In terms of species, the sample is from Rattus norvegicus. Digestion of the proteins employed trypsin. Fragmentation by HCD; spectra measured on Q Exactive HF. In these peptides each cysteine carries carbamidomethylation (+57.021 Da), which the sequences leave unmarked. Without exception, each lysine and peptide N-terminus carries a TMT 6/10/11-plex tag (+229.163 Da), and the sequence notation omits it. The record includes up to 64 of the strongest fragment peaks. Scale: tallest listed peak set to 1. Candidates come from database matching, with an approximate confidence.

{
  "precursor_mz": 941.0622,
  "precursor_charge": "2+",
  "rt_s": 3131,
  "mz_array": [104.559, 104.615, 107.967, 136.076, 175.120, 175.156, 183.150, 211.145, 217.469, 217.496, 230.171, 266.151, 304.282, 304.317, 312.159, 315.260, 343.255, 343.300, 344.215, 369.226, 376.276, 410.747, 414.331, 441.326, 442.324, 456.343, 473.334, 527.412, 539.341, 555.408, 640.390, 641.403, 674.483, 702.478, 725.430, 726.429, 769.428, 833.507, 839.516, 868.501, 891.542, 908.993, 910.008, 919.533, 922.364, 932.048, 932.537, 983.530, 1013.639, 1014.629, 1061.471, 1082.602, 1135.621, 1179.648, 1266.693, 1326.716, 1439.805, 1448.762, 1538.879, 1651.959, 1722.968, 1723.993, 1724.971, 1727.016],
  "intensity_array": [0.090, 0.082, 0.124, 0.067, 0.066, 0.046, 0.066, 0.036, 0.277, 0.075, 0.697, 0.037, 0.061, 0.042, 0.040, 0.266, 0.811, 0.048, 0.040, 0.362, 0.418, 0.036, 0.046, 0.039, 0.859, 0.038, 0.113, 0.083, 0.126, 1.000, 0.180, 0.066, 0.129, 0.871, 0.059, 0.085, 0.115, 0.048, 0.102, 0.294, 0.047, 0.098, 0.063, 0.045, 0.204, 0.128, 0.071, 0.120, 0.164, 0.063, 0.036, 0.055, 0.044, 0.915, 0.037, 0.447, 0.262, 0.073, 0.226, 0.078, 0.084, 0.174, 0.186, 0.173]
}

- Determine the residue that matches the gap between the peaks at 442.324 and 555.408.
  A residue mass of 113.084, that of leucine or isoleucine (L/I), matches the observed gap of 113.084.

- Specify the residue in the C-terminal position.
  Residue: lysine (K).

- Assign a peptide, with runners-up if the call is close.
  1. IVIFPVDVETYK (99%)

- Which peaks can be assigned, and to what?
  136.076 [Y immonium], 230.171 [cleaved tag], 312.159 [internal PVD], 315.260 [a1], 343.255 [b1], 376.276 [y1], 414.331 [a2], 442.324 [b2], 527.412 [a3], 539.341 [y2], 555.408 [b3], 640.390 [y3], 674.483 [a4], 702.478 [b4], 769.428 [y4], 868.501 [y5], 932.048 [p-H2O^2+], 983.530 [y6], 1082.602 [y7], 1179.648 [y8], 1326.716 [y9], 1439.805 [y10], 1538.879 [y11]

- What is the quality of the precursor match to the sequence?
  The theoretical m/z is 941.0605, which gives an error of +1.8 ppm.

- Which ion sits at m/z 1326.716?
  The peak at m/z 1326.716 is assigned to y9, which represents the last 9 residues (FPVDVETYK), charge 1+.

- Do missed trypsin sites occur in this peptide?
  No site was missed.

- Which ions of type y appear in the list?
  y1, y2, y3, y4, y5, y6, y7, y8, y9, y10 and y11.